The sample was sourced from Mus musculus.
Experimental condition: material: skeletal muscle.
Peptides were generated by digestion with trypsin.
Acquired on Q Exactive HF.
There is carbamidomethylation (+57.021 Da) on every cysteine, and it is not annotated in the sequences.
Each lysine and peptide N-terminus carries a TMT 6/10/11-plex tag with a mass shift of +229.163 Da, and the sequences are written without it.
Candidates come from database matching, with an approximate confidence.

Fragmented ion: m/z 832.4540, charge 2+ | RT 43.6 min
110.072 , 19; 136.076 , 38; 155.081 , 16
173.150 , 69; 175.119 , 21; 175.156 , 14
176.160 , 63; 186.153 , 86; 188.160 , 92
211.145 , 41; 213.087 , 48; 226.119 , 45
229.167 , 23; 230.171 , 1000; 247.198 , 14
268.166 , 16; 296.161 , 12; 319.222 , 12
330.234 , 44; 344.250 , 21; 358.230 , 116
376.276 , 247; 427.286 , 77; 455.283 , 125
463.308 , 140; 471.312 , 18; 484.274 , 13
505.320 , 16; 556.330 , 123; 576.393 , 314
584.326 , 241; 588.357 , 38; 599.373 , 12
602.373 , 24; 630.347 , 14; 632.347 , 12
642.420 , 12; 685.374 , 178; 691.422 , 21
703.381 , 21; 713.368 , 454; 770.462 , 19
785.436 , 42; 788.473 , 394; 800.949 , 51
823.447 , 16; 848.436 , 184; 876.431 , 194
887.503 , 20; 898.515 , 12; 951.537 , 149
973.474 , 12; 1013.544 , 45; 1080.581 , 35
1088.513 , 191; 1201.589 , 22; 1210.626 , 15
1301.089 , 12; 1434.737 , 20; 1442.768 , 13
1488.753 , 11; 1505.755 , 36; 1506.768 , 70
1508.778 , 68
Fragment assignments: 376.28 is y1 +K | 463.31 is y2 +S | 576.39 is y3 +L | 691.42 is y4 +D | 788.47 is y5 +P | 951.54 is y6 +Y | 1080.58 is y7 +E | 455.28 is b2 +PQ | 584.33 is b3 +E | 713.37 is b4 +E | 876.43 is b5 +Y | 1088.51 is b7 +PD | 1201.59 is b8 +L | 770.46 is y5-H2O | 427.29 is a2 | 556.33 is a3 | 685.37 is a4 | 848.44 is a5 | 823.45 is p-H2O^2 | 213.09 is internal PD | 136.08 is Y immonium | 230.17 is intact tag
Sequence: PQEEYPDLSK
Estimated probability: 99%
Monoisotopic mass: 1662.8870 Da
Precursor mass error: +3.8 ppm
Matched intensity: 76%
Bonds covered: 8 of 9
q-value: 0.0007
Protein: Creatine kinase M-type (Ckm, P07310)
Neutral mass: 1662.893 Da
Order taken from the database: P1-Q2